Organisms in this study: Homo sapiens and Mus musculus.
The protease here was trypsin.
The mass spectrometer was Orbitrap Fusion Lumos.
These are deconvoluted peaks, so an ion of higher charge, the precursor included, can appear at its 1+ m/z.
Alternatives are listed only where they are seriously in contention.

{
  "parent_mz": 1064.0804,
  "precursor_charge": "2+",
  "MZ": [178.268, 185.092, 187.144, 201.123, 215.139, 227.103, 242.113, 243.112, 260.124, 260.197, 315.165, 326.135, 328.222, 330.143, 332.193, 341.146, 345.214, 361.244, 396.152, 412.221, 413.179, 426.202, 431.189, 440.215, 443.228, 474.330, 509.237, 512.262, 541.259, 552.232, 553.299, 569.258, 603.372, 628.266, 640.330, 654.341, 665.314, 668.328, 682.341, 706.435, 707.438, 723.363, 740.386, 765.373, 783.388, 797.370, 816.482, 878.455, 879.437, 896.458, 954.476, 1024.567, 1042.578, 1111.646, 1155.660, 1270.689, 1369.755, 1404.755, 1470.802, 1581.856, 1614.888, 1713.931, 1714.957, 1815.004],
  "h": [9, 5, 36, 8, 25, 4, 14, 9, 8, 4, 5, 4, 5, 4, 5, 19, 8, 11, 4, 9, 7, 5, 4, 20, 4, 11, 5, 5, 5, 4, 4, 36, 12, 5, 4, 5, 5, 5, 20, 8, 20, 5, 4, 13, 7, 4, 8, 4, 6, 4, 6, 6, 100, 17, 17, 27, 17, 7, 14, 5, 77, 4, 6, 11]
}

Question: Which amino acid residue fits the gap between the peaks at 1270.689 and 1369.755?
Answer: Gap 99.066: valine (V), residue mass 99.068.

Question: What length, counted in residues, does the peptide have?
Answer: Number of residues: 19.

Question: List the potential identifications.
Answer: TILSNQTVDIPENVEITLK
Certainty: 99%
Next best: none

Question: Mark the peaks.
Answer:
a2+ 187.144
internal LS 201.123
b2+ 215.139
internal PE 227.103
y2+ 260.197
internal LSN 315.165
b3+ 328.222
internal SNQ 330.143
internal PEN 341.146
y3+ 361.244
internal SNQT 431.189
internal PENV 440.215
internal LSNQ 443.228
y4+ 474.330
internal PENVE 569.258
y5+ 603.372
b6-NH3+ 640.330
internal PENVEI 682.341
y7+ 816.482
y9-H2O+ 1024.567
y9+ 1042.578
y10+ 1155.660
y11+ 1270.689
y12+ 1369.755
y13+ 1470.802

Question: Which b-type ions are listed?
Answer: b2 and b3.

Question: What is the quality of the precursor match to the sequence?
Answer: Compared with the calculated m/z (1064.0808), the error amounts to -0.4 ppm.

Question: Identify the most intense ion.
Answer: The ion y9+ gives the peak at m/z 1042.578; it corresponds to the last 9 residues (PENVEITLK), charge 1+.